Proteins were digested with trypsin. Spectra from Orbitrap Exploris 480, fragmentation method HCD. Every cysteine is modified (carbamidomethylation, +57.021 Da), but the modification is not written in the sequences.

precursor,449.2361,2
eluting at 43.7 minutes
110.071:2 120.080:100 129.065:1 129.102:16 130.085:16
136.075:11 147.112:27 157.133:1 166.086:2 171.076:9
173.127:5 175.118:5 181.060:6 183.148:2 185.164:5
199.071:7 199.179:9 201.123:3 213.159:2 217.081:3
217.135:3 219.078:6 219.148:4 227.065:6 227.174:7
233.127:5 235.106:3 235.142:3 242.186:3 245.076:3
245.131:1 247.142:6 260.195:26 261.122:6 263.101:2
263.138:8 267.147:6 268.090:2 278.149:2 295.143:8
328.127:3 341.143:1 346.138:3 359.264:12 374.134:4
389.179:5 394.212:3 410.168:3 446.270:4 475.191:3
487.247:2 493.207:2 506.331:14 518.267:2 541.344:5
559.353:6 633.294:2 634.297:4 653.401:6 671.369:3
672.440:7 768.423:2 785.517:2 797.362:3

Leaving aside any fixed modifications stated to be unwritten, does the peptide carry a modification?
No modifications to list.

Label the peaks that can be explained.
Imm-F 120.08
y1-H2O 129.10
y1-NH3 130.09
y1 147.11
internal-VL-CO 185.16
internal-VL 213.16
a2 217.08
internal-FV-CO 219.15
b2-H2O 227.07
internal-DF-CO 235.11
y2-H2O 242.19
b2 245.08
internal-FV 247.14
y2 260.20
internal-DF 263.10
internal-FF-CO 267.15
internal-FF 295.14
y3 359.26
b3-H2O 374.13
internal-FFV 394.21
internal-DFF 410.17
y4 506.33
y5 653.40
y6 768.42

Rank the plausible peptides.
- EDFFVLK, probability 0.99

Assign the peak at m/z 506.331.
The ion y4 accounts for m/z 506.331: the last 4 residues (FVLK), charge 1+.

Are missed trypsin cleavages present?
Zero missed sites.

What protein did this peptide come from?
N-acyl-phosphatidylethanolamine-hydrolyzing phospholipase D (NAPEPLD, Q6IQ20), residues 373 to 379.

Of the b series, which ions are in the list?
b2.